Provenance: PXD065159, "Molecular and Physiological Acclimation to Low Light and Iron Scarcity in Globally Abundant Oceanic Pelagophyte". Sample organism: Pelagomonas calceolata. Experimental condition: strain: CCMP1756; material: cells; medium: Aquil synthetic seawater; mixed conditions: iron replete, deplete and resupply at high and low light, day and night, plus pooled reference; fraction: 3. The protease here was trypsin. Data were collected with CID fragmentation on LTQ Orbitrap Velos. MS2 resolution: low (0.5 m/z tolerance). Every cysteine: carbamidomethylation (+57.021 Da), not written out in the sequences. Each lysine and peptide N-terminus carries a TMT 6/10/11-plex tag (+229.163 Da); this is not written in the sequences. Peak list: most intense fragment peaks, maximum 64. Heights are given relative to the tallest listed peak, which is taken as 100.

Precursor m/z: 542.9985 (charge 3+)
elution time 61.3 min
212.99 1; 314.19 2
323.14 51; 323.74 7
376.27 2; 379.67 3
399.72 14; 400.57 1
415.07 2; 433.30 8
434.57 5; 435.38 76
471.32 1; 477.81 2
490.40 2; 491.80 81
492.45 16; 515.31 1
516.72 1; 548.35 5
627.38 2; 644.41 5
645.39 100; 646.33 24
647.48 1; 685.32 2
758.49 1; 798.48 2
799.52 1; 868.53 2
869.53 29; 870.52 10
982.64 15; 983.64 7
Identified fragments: 645.39 [y4] | 491.80 [b8^2+] | 435.38 [b7^2+] | 323.14 [y4^2+] | 869.53 [b7] | 646.33 [y4 iso1] | 982.64 [b8] | 399.72 [b6^2+] | 870.52 [b7 iso1] | 433.30 [y2] | 983.64 [b8 iso1] | 548.35 [y3] | 379.67 [y5^2+] | 798.48 [b6] | 415.07 [y6^2+] | 627.38 [y4-18] | 376.27 [y1] | 515.31 [b3] | 799.52 [b6 iso1] | 758.49 [y5]
ID: AVDGLLAIPDGK, probability 0.99
Modifications: only the fixed ones; Formula: C68[13C]8H129N15[15N]2O21; Share of listed intensity explained: 90%; Bond coverage: 7 of 11; Species: Pelagomonas calceolata; Observed mass: 1625.974 Da; Order not shown by the fragments: A1-D3, G4-L6